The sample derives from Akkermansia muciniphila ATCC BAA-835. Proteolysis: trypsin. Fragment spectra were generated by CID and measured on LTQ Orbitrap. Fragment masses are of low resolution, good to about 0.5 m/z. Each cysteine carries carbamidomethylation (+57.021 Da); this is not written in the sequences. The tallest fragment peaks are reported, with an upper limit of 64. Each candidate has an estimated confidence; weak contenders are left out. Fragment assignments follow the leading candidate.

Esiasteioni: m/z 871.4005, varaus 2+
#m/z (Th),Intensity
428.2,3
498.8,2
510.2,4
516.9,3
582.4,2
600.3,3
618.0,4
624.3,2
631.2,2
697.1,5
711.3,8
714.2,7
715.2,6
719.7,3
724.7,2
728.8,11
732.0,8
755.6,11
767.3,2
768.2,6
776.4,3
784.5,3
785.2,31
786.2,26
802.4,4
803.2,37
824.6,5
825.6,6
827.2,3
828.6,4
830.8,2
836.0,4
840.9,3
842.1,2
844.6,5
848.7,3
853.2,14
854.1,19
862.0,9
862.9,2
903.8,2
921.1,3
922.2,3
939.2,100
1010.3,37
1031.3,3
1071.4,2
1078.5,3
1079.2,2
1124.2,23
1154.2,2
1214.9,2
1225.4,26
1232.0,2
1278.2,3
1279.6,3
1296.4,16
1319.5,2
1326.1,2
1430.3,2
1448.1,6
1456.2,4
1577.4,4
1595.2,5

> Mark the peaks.
510.2 y4 | 624.3 y5 +N | 711.3 y6 +S | 939.2 y8 +PM | 1010.3 y9 +A | 1124.2 y10 +N | 1225.4 y11 +T | 1296.4 y12 +A | 728.8 y13^2+ +C | 516.9 b5 | 618.0 b6 +T | 732.0 b7 +N | 803.2 b8 +A | 1031.3 b10 +PM | 1319.5 b13 +SNS | 921.1 y8-H2O | 428.2 b4-H2O | 600.3 b6-H2O | 714.2 b7-H2O | 1430.3 b14-H2O | 1577.4 b15-H2O | 785.2 y14^2+ or b8-H2O | 862.0 prec-H2O^2+

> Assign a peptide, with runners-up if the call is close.
ATLCATNAPMSNSEFK
Confidence: near certain

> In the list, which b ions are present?
b5, b6, b7, b8, b10 and b13.

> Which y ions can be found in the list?
y4, y5, y6, y8, y9, y10, y11, y12 and y13.